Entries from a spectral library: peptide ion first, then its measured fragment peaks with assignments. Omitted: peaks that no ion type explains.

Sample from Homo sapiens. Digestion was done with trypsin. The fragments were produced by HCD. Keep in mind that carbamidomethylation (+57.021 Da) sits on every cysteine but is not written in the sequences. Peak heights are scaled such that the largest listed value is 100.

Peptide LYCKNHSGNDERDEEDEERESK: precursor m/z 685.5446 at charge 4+
129.10 (rel. int. 27.0)(y1-H2O) 133.04 (rel. int. 16.7)(immonium C(cam)) 136.08 (rel. int. 100.0)(immonium Y) 234.15 (rel. int. 11.4)(y2)
249.16 (rel. int. 98.0)(a2) 252.11 (rel. int. 8.6)(NH internal) 277.16 (rel. int. 17.9)(b2) 289.13 (rel. int. 14.2)(CK internal)
324.10 (rel. int. 12.7)(YC internal) 324.67 (rel. int. 8.5)(y5++) 403.18 (rel. int. 11.9)(CKN internal) 408.70 (rel. int. 10.2)(b6++)
517.56 (rel. int. 11.1)(y12+++) 540.24 (rel. int. 9.0)(CKNH internal) 612.93 (rel. int. 9.0)(y15+++) 616.51 (rel. int. 16.5)(y20++++)
648.33 (rel. int. 12.2)(y5) 681.29 (rel. int. 20.9)(p-NH3++++) 725.63 (rel. int. 26.0)(y18+++) 766.83 (rel. int. 10.2)(y12-H2O++)
767.32 (rel. int. 12.1)(y12-NH3++) 768.33 (rel. int. 24.3)(y19+++) 775.83 (rel. int. 66.3)(y12++) 777.38 (rel. int. 21.5)(y6)
821.67 (rel. int. 31.7)(y20+++) 822.01 (rel. int. 70.8)(y20+++ isotope) 865.02 (rel. int. 8.7)(b21+++) 876.03 (rel. int. 38.6)(y21+++)
890.37 (rel. int. 16.1)(y14++) 909.88 (rel. int. 8.8)(y15-H2O++) 918.88 (rel. int. 31.1)(y15++) 953.89 (rel. int. 11.4)(y16-NH3++)
962.39 (rel. int. 30.8)(y16++) 1022.42 (rel. int. 12.9)(y17-NH3++) 1030.92 (rel. int. 24.2)(y17++) 1079.45 (rel. int. 11.5)(y18-NH3++)
1087.95 (rel. int. 13.8)(y18++) 1088.45 (rel. int. 24.9)(y18++ isotope)
Conf.: very strong, 99%

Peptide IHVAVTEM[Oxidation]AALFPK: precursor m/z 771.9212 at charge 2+
110.07 (rel. int. 5.6)(immonium H) 129.10 (rel. int. 4.0)(y1-H2O) 147.11 (rel. int. 6.1)(y1) 244.17 (rel. int. 30.8)(y2)
251.15 (rel. int. 100.0)(b2) 350.22 (rel. int. 49.1)(b3) 391.24 (rel. int. 13.0)(y3) 421.25 (rel. int. 11.5)(b4)
1228.70 (rel. int. 12.5)(y12-CH4SO) 1292.69 (rel. int. 30.3)(y12)
Conf.: very strong, 99%

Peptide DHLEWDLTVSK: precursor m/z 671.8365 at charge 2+
102.06 (rel. int. 5.9)(immonium E) 110.07 (rel. int. 26.0)(immonium H) 129.10 (rel. int. 36.9)(y1-H2O) 130.09 (rel. int. 15.9)(y1-NH3)
147.11 (rel. int. 24.8)(y1) 159.09 (rel. int. 5.0)(immonium W) 173.13 (rel. int. 12.0)(TV-CO internal) 183.11 (rel. int. 3.7)(TV-H2O internal)
187.11 (rel. int. 3.0)(VS internal) 201.12 (rel. int. 8.8)(TV internal) 216.13 (rel. int. 7.6)(y2-H2O) 223.16 (rel. int. 6.9)(HL-CO internal)
225.10 (rel. int. 16.3)(a2) 234.15 (rel. int. 36.9)(y2) 235.08 (rel. int. 10.7)(b2-H2O) 243.13 (rel. int. 3.7)(LE internal)
251.15 (rel. int. 11.5)(HL internal) 253.09 (rel. int. 100.0)(b2) 333.21 (rel. int. 8.7)(y3) 348.16 (rel. int. 6.9)(b3-H2O)
366.18 (rel. int. 25.9)(b3) 434.26 (rel. int. 10.1)(y4) 495.22 (rel. int. 13.3)(b4) 544.24 (rel. int. 4.5)(LEWD internal)
547.34 (rel. int. 8.5)(y5) 662.37 (rel. int. 4.7)(y6) 681.30 (rel. int. 5.2)(b5) 796.32 (rel. int. 11.6)(b6)
848.46 (rel. int. 12.3)(y7) 909.41 (rel. int. 5.2)(b7) 977.50 (rel. int. 17.3)(y8) 992.45 (rel. int. 9.1)(b8-H2O)
1010.45 (rel. int. 4.5)(b8) 1090.58 (rel. int. 16.0)(y9)
Conf.: very strong, 99%